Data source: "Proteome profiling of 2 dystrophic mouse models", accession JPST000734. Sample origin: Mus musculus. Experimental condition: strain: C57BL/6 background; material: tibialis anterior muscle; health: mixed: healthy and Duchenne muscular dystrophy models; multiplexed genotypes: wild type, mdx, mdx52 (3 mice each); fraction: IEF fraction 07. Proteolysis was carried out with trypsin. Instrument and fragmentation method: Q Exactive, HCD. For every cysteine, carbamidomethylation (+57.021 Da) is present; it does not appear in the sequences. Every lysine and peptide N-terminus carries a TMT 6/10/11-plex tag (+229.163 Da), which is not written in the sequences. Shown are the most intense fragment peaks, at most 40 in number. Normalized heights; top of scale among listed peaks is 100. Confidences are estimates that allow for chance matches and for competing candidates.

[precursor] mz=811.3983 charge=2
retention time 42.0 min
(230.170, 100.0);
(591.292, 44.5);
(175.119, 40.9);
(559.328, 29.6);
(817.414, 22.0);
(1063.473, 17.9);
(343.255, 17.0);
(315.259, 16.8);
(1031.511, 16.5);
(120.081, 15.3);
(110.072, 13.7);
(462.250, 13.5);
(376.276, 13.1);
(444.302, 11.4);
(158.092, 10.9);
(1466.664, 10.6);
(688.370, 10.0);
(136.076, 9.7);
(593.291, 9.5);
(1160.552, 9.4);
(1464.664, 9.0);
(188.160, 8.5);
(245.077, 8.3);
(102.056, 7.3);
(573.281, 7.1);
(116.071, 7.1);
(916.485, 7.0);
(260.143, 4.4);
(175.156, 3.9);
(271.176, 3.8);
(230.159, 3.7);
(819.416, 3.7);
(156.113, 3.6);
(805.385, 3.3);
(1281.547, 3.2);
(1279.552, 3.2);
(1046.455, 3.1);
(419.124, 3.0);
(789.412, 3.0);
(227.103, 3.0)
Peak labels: 102.06 -> immonium E, 158.09 -> y1-NH3, 175.12 -> y1, 230.17 -> whole tag, 444.30 -> a2, 559.33 -> b3, 688.37 -> b4, 805.39 -> y7, 817.41 -> b5, 1046.46 -> y9-NH3, 1063.47 -> b7
Proposed peptide: ELSEEDMDAVVR
Conf.: likely, 80%
Alternatives: LESEEDMDAVVR, long shot, 10%
These differ by one swap of neighbours.